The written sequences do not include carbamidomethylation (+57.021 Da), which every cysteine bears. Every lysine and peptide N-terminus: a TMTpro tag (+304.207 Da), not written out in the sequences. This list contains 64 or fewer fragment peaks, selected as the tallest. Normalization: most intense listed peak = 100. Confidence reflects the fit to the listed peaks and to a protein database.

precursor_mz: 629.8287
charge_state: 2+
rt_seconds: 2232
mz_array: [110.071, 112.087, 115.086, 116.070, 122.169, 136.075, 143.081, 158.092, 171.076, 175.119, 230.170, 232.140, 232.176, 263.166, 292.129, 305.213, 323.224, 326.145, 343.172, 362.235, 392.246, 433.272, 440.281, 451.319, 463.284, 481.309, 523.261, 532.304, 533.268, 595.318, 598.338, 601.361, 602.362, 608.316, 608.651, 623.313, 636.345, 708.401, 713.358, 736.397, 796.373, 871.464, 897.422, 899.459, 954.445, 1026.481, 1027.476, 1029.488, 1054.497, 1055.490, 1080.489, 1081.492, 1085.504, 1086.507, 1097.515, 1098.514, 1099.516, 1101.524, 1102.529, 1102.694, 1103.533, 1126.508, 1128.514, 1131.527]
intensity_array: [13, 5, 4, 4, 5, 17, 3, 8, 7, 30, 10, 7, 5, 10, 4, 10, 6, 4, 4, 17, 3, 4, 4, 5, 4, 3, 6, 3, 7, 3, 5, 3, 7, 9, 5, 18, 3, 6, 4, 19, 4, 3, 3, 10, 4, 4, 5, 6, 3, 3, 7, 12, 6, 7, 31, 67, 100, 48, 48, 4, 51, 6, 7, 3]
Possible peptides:
- GTCIYQGR (very strong, 99%)
Formula: C47[13C]7H88N14[15N]2O16S
Monoisotopic mass: 1257.6460 Da
Mass error: -2.5 ppm
Intensity explained: 24%
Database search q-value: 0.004
Specificity: one end was not made by the enzyme
Peak assignments: 112.087 [Imm-R-NH3]; 136.075 [Imm-Y]; 158.092 [y1-NH3]; 175.119 [y1]; 232.140 [y2]; 305.213 [tag ion]; 343.172 [y3-NH3]; 362.235 [b1]; 463.284 [b2]; 523.261 [y4]; 595.318 [a3]; 623.313 [b3]; 636.345 [y5]; 708.401 [a4]; 736.397 [b4]; 796.373 [y6]; 871.464 [a5]; 897.422 [y7]; 899.459 [b5]

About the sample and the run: The sample analysed here came from Homo sapiens. The protease here was trypsin. Spectra were acquired by HCD fragmentation; the instrument was Orbitrap Exploris 480.